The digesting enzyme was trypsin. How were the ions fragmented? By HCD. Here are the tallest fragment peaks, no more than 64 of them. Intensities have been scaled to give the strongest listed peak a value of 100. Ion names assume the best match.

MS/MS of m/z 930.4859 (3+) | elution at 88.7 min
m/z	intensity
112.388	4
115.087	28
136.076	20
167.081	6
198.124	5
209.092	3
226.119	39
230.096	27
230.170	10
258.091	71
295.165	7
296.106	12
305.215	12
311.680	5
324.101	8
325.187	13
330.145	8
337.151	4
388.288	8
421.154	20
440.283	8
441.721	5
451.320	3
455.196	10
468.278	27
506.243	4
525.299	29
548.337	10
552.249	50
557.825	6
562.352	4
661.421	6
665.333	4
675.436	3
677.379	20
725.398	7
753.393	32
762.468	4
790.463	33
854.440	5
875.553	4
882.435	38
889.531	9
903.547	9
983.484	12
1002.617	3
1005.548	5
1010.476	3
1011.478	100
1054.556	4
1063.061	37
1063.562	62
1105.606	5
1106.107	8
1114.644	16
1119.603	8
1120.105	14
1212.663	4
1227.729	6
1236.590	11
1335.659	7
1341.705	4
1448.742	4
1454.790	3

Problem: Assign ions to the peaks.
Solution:
- y2, 295.165
- y3, 455.196
- y4, 552.249
- y5, 665.333
- y7, 1212.663
- y8, 1341.705
- y9, 1454.790
- b1, 468.278
- b2, 525.299
- b4, 753.393
- b5, 882.435
- b6, 1011.478
- b8, 1236.590
- b9, 1335.659
- b10, 1448.742
- b12^2, 1005.548
- b13^2, 1063.061
- b14^2, 1119.603
- b13-NH3^2, 1054.556
- a1, 440.283
- a4, 725.398
- a5, 854.440
- a6, 983.484
- internal PQ-CO, 198.124
- internal PQ, 226.119
- internal PC[Carbamidomethyl]-CO, 230.096
- internal PC[Carbamidomethyl], 258.091
- internal C[Carbamidomethyl]Y-CO, 296.106
- internal C[Carbamidomethyl]Y, 324.101
- internal PQV, 325.187
- internal PC[Carbamidomethyl]Y, 421.154
- internal K[TMTpro]D, 548.337
- internal EK[TMTpro], 562.352
- internal K[TMTpro]DL, 661.421
- internal IEK[TMTpro], 675.436
- internal EK[TMTpro]D, 677.379
- internal IEK[TMTpro]D, 790.463
- Y immonium, 136.076
- whole tag, 305.215
- b13^2+i, 1063.562
- b14^2+i, 1120.105

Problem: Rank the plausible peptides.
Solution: [TMTpro]-YGPMEEPQVIEK[TMTpro]DLPC[Carbamidomethyl]YL
How sure: confident, 99%

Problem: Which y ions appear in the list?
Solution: y2, y3, y4, y5, y7, y8 and y9.

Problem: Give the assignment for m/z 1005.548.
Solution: m/z 1005.548 corresponds to b12^2, i.e. the first 12 residues (YGPMEEPQVIEK), charge 2+.

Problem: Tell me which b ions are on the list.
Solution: b1, b2, b4, b5, b6, b8, b9, b10, b12, b13 and b14.

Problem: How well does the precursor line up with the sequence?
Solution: The error is +1.6 ppm relative to the theoretical m/z of 930.4844.